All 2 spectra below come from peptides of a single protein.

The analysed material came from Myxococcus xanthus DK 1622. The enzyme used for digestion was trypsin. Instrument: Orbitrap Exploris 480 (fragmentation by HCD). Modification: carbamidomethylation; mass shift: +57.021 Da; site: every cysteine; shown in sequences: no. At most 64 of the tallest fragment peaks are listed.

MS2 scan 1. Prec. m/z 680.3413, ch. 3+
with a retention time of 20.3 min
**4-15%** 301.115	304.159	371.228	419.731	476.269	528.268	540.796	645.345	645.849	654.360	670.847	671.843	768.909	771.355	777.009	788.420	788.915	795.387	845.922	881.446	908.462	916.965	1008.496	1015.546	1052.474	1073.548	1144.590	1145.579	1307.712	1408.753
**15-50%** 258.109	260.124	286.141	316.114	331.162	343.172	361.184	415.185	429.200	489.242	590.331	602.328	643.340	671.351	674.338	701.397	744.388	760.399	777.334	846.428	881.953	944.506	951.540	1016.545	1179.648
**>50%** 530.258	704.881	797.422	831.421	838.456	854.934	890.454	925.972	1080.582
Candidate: STAADGQTQVEIHVLQGER
Confidence: almost certain, 99%
Interpreted peaks: 258.109 [internal AAD], 260.124 [b3], 301.115 [internal DGQ], 304.159 [y2], 331.162 [b4], 343.172 [y3-H2O], 361.184 [y3], 419.731 [y7 2+], 476.269 [y8 2+], 489.242 [y4], 540.796 [y9 2+], 590.331 [y10 2+], 602.328 [y5], 645.345 [y11-H2O 2+], 645.849 [y11-NH3 2+], 654.360 [y11 2+], 674.338 [parent-H2O 3+], 701.397 [y6], 704.881 [y12 2+], 760.399 [y13-NH3 2+], 768.909 [y13 2+], 788.420 [y14-H2O 2+], 788.915 [y14-NH3 2+], 797.422 [y14 2+], 831.421 [b16-NH3 2+], 838.456 [y7], 845.922 [y15-H2O 2+], 846.428 [y15-NH3 2+], 854.934 [y15 2+], 881.446 [y16-H2O 2+], 881.953 [y16-H2O 2+ isotope], 890.454 [y16 2+], 916.965 [y17-H2O 2+], 925.972 [y17 2+], 951.540 [y8], 1080.582 [y9], 1179.648 [y10], 1307.712 [y11], 1408.753 [y12]

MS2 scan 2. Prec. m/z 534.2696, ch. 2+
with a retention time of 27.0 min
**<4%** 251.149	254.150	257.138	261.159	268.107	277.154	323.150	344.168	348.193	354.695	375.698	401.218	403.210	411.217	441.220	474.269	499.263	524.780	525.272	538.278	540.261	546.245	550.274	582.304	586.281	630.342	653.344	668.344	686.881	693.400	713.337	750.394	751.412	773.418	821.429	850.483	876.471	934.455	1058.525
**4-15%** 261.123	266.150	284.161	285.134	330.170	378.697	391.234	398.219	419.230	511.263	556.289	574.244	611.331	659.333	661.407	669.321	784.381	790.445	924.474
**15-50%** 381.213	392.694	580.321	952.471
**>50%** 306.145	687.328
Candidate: FHLTGMPPAP
Confidence: almost certain, 99%
Interpreted peaks: 251.149 [internal HL], 257.138 [a2], 266.150 [y3-H2O], 284.161 [y3], 285.134 [b2], 344.168 [b6 2+], 381.213 [y4], 392.694 [b7 2+], 398.219 [b3], 441.220 [b8 2+], 499.263 [b4], 538.278 [b5-H2O], 556.289 [b5], 659.333 [a6], 669.321 [b6-H2O], 687.328 [b6], 784.381 [b7], 924.474 [a9], 934.455 [b9-H2O], 952.471 [b9]

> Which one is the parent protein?
Chaperone protein DnaK (dnaK, A0AAE6KSK2).

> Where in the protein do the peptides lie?
STAADGQTQVEIHVLQGER (420-438), FHLTGMPPAP (450-459).

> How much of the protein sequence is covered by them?
29 of its 636 residues (5%).